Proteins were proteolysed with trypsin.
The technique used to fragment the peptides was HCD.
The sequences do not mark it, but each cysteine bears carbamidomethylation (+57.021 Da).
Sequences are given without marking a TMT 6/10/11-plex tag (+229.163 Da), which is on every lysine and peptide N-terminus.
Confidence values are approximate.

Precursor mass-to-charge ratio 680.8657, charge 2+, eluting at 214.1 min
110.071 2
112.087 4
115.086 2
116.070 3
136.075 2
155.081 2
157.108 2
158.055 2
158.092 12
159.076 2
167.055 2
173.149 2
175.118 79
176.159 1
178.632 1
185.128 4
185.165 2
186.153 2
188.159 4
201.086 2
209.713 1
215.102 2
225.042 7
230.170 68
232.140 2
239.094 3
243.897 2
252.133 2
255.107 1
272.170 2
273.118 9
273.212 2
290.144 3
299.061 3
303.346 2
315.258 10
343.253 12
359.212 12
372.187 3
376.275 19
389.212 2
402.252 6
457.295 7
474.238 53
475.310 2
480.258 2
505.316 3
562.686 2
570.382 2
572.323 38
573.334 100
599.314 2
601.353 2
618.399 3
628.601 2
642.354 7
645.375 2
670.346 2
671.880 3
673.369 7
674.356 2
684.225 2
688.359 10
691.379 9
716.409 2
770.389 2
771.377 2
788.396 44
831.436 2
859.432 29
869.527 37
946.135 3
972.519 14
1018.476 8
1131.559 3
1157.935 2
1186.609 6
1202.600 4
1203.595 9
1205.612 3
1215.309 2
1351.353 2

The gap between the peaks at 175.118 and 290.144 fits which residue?
Delta = 115.026; match: aspartate (D) (residue mass 115.027).

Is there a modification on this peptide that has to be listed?
Modified: yes (deamidation on N5).

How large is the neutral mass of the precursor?
Taking the proton mass 1.00728 off the m/z and then multiplying by 2 gives 1359.717 Da.

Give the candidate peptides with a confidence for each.
LNDTN[Deamidated]ALVDR (prob. 99%)

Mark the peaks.
112.087 = Imm-R-17; 157.108 = y1-18; 158.092 = y1-17; 175.118 = y1; 185.128 = int. AL; 215.102 = int. VD; 230.170 = tag ion; 273.118 = y2-17; 290.144 = y2; 315.258 = a1; 343.253 = b1; 372.187 = y3-17; 389.212 = y3; 457.295 = b2; 572.323 = b3; 573.334 = y5; 645.375 = a4; 670.346 = y6-18; 673.369 = b4; 688.359 = y6; 770.389 = b5-18; 788.396 = b5; 831.436 = a6; 859.432 = b6; 972.519 = b7; 1018.476 = y9; 1186.609 = b9

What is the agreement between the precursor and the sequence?
The expected m/z is 680.8671, making the error -2.1 ppm.